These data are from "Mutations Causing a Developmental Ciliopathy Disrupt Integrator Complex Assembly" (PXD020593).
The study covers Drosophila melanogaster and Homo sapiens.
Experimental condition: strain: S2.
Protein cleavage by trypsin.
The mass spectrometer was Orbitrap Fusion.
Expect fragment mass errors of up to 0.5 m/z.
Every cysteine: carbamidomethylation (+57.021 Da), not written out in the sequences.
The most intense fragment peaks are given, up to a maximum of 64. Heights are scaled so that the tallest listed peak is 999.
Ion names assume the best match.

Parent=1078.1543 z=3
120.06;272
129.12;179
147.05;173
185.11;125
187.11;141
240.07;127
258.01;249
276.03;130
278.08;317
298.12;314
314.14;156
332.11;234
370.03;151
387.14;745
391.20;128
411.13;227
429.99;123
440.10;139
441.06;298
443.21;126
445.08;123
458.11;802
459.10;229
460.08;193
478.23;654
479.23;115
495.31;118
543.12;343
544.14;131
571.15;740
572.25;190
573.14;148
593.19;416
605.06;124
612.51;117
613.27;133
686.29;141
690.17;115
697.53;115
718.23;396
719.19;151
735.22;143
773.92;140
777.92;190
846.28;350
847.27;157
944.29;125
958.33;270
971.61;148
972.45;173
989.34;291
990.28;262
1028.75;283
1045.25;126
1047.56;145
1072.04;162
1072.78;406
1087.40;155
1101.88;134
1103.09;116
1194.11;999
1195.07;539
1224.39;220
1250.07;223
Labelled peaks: 147.05 [y1 +K], 278.08 [y2 +M], 391.20 [y3 +I], 478.23 [y4 +S], 593.19 [y5 +N[Deamidated]], 958.33 [y8 +TTY], 1087.40 [y9 +E], 1224.39 [y10 +H], 777.92 [y13^2 +CGI], 1101.88 [y19^2], 735.22 [y19^3], 1194.11 [y21^2 +PS], 258.01 [b2 +CP], 387.14 [b3 +E], 458.11 [b4 +A], 571.15 [b5 +L], 718.23 [b6 +F], 846.28 [b7 +Q], 440.10 [b4-18], 240.07 [b2-18 or y4^2], 1072.04 [parent-18^3], 120.06 [imm F], 459.10 [b4 M+1], 479.23 [y4 M+1], 572.25 [b5 M+1], 719.19 [b6 M+1], 847.27 [b7 M+1]
Possible sequences:
1. CPEALFQPSFLGMEACGIHETTYN[Deamidated]SIMK - confident
Modified residues: deamidation on N24 | Chemical formula: C141H214N34O45S4 | Calculated mass: 3231.4385 Da | Precursor mass error: +0.8 ppm | Share of listed intensity explained: 55% | Cleavages seen: 16 of 27 | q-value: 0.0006 | Protein's organism: Drosophila melanogaster | Precursor neutral mass: 3231.441 Da